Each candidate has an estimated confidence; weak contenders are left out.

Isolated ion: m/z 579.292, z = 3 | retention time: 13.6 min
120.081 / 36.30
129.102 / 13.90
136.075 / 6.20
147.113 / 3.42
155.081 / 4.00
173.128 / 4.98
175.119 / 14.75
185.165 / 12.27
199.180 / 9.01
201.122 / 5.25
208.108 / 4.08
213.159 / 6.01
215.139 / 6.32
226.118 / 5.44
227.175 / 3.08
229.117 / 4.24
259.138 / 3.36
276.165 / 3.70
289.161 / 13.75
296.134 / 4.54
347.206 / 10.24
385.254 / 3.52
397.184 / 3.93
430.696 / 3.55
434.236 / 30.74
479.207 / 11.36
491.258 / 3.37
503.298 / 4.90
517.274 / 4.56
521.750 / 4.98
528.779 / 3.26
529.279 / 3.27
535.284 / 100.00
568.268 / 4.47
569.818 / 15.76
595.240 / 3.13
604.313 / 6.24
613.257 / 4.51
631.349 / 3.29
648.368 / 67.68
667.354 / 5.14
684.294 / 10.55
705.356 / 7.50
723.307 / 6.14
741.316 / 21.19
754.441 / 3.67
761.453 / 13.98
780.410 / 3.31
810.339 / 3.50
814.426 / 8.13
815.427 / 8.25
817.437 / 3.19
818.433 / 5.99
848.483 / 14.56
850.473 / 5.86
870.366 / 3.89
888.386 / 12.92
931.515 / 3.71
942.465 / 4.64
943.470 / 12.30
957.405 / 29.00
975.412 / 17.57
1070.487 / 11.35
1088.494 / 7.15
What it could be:
1) TGHTSEAGFSLITSATR (prob. 99%)
Modifications: none | Theoretical neutral mass: 1734.8537 Da | Bond coverage: 13 of 16 | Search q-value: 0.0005
What each peak is: imm. F 120.081, internal-SL-CO 173.128, y1 175.119, internal-LI-CO 199.180, internal-SL 201.122, internal-IT 215.139, internal-LI 227.175, y2-NH3 259.138, y2 276.165, b3 296.134, y3 347.206, b4 397.184, y4 434.236, b10-H2O^2+ 479.207, y5-H2O 517.274, y5 535.284, b6 613.257, y6 648.368, b7 684.294, b8-H2O 723.307, b8 741.316, y7 761.453, y8 848.483, b9-H2O 870.366, b9 888.386, b10-H2O 957.405, b10 975.412, b11-H2O 1070.487, b11 1088.494

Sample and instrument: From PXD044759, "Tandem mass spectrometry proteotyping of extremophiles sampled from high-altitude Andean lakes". Environmental isolates cultivated from high-altitude Andean lakes were identified by tandem mass spectrometry proteotyping and compared with 16S rRNA gene sequencing. This dataset holds the shotgun proteome of isolate SS13, a potential new genus related to Chromatiaceae/Alteromonadaceae, searched against a Rheinheimera pan-proteome and its own genome-derived database. Sample details: organism: unclassified Chromatiaceae bacterium; strain: isolate SS13; material: cells. The peptides come from proteins digested with trypsin. The spectra were recorded on Q Exactive HF.